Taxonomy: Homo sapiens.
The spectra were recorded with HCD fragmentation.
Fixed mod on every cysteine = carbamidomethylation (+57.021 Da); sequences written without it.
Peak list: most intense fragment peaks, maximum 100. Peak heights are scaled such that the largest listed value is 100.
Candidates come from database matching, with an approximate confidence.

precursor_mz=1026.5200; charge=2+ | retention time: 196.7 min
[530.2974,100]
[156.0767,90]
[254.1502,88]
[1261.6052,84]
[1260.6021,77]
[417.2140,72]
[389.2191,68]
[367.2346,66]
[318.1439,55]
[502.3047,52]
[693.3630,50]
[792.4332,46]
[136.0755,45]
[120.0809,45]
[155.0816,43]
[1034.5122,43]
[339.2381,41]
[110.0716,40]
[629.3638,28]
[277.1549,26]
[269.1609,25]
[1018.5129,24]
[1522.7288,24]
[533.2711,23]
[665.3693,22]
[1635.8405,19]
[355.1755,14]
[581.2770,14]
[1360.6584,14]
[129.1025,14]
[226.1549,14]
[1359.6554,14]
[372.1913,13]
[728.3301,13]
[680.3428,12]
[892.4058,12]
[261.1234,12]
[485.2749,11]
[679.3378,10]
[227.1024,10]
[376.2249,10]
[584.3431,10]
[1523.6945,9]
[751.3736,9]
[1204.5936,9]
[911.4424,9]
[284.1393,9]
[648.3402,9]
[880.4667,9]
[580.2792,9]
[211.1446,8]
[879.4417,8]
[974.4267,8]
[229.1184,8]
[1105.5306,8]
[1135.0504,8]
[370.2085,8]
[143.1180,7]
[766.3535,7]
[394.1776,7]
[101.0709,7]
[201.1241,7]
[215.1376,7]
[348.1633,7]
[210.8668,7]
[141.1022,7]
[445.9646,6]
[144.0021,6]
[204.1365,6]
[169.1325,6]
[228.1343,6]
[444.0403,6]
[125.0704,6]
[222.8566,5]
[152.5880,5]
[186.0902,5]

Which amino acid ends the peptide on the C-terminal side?
H (histidine).

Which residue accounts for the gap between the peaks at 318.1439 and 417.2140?
For a gap of 99.0701, the match is valine (V), with residue mass 99.0684.

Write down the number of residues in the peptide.
Residues: 17.

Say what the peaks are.
110.0716 H immonium, 120.0809 F immonium, 136.0755 Y immonium, 155.0816 internal PG, 156.0767 y1, 215.1376 internal TL, 227.1024 internal PE, 254.1502 internal PGV, 261.1234 b2, 269.1609 y2, 277.1549 internal IY, 284.1393 internal PW, 318.1439 b3, 355.1755 internal PWA, 367.2346 internal PGVI, 370.2085 y3, 376.2249 internal VIY, 389.2191 a4, 417.2140 b4, 502.3047 a5, 530.2974 b5, 533.2711 y4, 629.3638 internal PGVIYV, 665.3693 a6, 680.3428 y5, 693.3630 b6, 751.3736 y6, 766.3535 internal PWAFYT, 792.4332 b7, 1018.5129 b9, 1034.5122 y8, 1260.6021 y10, 1261.6052 y10 M+1, 1359.6554 y11, 1360.6584 y11 M+1, 1522.7288 y12, 1635.8405 y13

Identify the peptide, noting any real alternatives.
1. YPGVIYVPEPWAFYTLH (very strong)

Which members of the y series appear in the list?
y1, y2, y3, y4, y5, y6, y8, y10, y11, y12 and y13.

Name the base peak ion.
The peak at m/z 530.2974 is b5: the first 5 residues (YPGVI), charge 1+.